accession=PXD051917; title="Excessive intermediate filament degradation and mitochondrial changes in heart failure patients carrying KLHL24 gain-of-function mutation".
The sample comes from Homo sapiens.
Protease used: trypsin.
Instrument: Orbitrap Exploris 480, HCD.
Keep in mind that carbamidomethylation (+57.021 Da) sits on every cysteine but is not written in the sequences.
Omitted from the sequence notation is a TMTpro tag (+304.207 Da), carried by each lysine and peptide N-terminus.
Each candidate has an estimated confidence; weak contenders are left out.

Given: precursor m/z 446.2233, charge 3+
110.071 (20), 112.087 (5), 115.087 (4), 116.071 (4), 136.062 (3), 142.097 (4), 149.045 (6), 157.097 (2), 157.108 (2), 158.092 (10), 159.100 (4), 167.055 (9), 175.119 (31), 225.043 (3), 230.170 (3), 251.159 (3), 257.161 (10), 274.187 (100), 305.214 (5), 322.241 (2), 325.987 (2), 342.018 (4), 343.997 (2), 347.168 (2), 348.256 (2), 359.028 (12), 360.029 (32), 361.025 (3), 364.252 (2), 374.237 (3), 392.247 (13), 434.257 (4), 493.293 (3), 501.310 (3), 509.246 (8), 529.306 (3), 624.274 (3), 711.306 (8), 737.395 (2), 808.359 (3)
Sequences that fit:
#1 SHPSDGYNR (prob. 99%)
Modified residues: only the fixed ones | Formula: C50[13C]7H86N16[15N]2O19 | Calculated mass: 1335.6492 Da | Cleavages seen: 6 of 8 | Species: Homo sapiens | Residues whose order the peaks leave open: G6-N8
Annotation: y1 (175.119), H immonium (110.071), b1 (392.247), y1-NH3 (158.092), y6 (711.306), y4 (509.246), R-NH3 immonium (112.087), tag ion (305.214), a2 (501.310), y7 (808.359), b2 (529.306), y5 (624.274), a1 (364.252), y1-H2O (157.108)